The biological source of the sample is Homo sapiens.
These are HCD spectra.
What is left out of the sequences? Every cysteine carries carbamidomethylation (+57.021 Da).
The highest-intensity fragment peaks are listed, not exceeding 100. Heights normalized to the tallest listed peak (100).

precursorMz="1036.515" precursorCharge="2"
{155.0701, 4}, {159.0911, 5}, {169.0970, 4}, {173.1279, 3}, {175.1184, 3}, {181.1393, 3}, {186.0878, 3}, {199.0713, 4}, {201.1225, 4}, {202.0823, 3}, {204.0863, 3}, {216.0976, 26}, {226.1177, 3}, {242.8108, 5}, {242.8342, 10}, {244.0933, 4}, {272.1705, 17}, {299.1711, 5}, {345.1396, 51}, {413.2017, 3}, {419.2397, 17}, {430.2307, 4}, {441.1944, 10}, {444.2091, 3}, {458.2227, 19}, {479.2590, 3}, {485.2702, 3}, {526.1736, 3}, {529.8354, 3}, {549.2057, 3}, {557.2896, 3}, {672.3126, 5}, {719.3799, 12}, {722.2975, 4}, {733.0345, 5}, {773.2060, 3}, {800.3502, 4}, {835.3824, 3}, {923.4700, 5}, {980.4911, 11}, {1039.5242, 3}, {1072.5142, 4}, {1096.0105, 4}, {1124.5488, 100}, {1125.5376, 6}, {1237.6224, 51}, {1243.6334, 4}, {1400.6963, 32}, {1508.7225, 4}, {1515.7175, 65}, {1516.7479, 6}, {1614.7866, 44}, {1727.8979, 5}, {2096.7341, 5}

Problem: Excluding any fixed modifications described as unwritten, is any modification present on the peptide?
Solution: No, nothing to report.

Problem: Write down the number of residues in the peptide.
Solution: Residues: 19.

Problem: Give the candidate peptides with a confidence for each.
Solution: TNEIVDYISGGGFSNVFPR (confidence 99%)

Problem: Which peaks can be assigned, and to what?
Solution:
173.1279,internal IS-CO
175.1184,y1
199.0713,b2-NH3
201.1225,internal IS
202.0823,internal SN
216.0976,b2
244.0933,internal NE
272.1705,y2
345.1396,b3
419.2397,y3
430.2307,a4
441.1944,b4-NH3
458.2227,b4
557.2896,b5
672.3126,b6
719.3799,y6
835.3824,b7
923.4700,y8
980.4911,y9
1124.5488,y11
1237.6224,y12
1400.6963,y13
1515.7175,y14
1614.7866,y15